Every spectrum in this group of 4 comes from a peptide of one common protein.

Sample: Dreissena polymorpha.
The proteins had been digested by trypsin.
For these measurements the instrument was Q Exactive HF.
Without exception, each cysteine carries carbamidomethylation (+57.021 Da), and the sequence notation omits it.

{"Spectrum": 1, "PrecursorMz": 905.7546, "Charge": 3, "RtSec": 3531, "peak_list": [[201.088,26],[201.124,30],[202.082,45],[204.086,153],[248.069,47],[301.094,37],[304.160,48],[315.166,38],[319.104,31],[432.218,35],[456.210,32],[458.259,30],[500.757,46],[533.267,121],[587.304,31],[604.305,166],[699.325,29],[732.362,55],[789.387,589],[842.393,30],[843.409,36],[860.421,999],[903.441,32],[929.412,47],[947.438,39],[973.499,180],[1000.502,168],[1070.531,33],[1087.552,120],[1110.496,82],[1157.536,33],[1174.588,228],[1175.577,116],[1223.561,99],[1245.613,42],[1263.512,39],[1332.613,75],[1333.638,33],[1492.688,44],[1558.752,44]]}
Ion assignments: y2 +ER (304.160), y3 +Q (432.218), y4 +T (533.267), y5 +A (604.305), y6 +Q (732.362), y7 +G (789.387), y8 +A (860.421), y9 +I (973.499), y10 +N (1087.552), y11 +S (1174.588), y12 +A (1245.613), y14 +CS (1492.688), b2 +SL (201.124), b4 +KE (458.259), b5 +E (587.304), b9 (947.438), b10 +Y (1110.496), b11 +L (1223.561), y8-NH3 (843.409), y10-NH3 (1070.531), y11-NH3 (1157.536), b8-H2O (842.393), b9-H2O (929.412), internal SN (202.082), internal CS (248.069), internal SNI (315.166)
Best candidate: SLKEEDTGSYLCSASNIAGQATQER (near certain)

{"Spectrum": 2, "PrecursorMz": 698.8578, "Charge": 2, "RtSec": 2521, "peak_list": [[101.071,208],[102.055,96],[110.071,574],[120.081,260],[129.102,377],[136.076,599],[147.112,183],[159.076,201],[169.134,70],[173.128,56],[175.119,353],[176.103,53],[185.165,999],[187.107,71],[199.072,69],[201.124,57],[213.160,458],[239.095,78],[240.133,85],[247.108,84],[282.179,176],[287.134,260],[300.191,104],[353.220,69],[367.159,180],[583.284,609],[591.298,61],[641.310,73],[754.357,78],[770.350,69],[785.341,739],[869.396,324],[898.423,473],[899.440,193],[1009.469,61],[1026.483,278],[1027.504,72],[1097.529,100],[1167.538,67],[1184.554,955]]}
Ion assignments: y1 +R (175.119), y5 (583.284), y7 +SD (785.341), y8 +L (898.423), y9 +Q (1026.483), y10 +A (1097.529), y11 +S (1184.554), b2 +IV (213.160), b3 +S (300.191), b3-H2O (282.179), b4-H2O (353.220), a2 (185.165), internal SA (159.076), internal LS-CO (173.128), internal VS (187.107), internal LS (201.124), internal SAQ (287.134), immonium Q (101.071), immonium Y (136.076)
Best candidate: IVSAQLSDSGTYR (near certain)

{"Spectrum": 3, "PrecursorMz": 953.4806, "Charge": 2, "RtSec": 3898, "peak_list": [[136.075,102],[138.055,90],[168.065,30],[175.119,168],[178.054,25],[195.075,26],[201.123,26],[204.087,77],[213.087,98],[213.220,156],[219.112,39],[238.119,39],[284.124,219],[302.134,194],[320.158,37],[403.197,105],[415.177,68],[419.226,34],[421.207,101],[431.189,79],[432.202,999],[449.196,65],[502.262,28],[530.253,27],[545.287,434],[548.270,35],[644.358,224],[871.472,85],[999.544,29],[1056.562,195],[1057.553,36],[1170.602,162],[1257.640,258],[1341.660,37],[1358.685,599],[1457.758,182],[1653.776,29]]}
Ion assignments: y1 +R (175.119), y3 +PC (432.202), y4 +L (545.287), y5 +V (644.358), y7 +NI (871.472), y8 +Q (999.544), y9 +G (1056.562), y10 +N (1170.602), y11 +S (1257.640), y12 +T (1358.685), y13 +V (1457.758), b3 +ETA (302.134), b4 +F (449.196), b5 +V (548.270), y3-NH3 (415.177), y12-NH3 (1341.660), b2-H2O (213.087), b3-H2O (284.124), b4-H2O (431.189), b5-H2O (530.253), a4 (421.207), internal VT (201.123), internal AF (219.112), internal TAF (320.158), internal TAFV (419.226)
Best candidate: ETAFVTSNGQNIVLPCR (near certain)

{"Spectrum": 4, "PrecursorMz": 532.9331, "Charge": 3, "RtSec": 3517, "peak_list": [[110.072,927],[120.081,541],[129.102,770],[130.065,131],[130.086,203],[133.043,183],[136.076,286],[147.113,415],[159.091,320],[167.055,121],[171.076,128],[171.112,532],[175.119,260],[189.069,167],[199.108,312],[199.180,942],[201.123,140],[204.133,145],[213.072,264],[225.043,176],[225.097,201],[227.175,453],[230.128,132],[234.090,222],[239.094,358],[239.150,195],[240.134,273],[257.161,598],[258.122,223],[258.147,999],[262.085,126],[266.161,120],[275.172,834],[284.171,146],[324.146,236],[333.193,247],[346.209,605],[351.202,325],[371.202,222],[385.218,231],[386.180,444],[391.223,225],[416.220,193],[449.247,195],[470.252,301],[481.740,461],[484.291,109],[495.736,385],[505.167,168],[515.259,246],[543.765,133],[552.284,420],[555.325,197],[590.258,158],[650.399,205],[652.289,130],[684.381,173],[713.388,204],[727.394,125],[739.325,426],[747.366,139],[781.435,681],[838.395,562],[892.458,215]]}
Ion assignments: y1 +K (147.113), y2 +W (333.193), y3 +H (470.252), y5 +TI (684.381), y6 +P (781.435), y6++ (391.223), b2 +CT (262.085), b5 +ADG (505.167), y1-H2O (129.102), y1-NH3 (130.086), a1 (133.043), a2 (234.090), internal PTIH (449.247), immonium H (110.072), immonium W (159.091)
Best candidate: CTADGIPTPTIHWK (near certain)

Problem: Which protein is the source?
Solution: protein-tyrosine-phosphatase (DPMN_144860, A0A9D4IWY6).